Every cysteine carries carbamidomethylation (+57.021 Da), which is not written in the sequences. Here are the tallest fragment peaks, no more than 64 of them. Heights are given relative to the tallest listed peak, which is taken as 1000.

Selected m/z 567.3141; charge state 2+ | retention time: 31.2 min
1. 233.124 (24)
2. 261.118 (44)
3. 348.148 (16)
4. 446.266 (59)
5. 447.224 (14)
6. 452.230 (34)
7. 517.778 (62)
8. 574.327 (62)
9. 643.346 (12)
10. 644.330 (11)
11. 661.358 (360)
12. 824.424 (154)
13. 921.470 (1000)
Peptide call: VLPYSQALSR (0.99)
Modifications: none
Molecular formula: C51H84N14O15
Monoisotopic mass: 1132.6241 Da
Explained intensity: 95%
Cleavages seen: 6 of 9
Neutral mass: 1132.614 Da
Peptide ends: one end was not made by the enzyme
Stretches of unproven order: A7-R10
Labelled peaks:
1. 233.124 (24) (none)
2. 261.118 (44) (none)
3. 348.148 (16) (none)
4. 446.266 (59) (y4)
5. 447.224 (14) (none)
6. 452.230 (34) (y8-H2O²⁺)
7. 517.778 (62) (y9²⁺)
8. 574.327 (62) (y5)
9. 643.346 (12) (y6-H2O)
10. 644.330 (11) (y6-NH3)
11. 661.358 (360) (y6)
12. 824.424 (154) (y7)
13. 921.470 (1000) (y8)

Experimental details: Digestion: trypsin.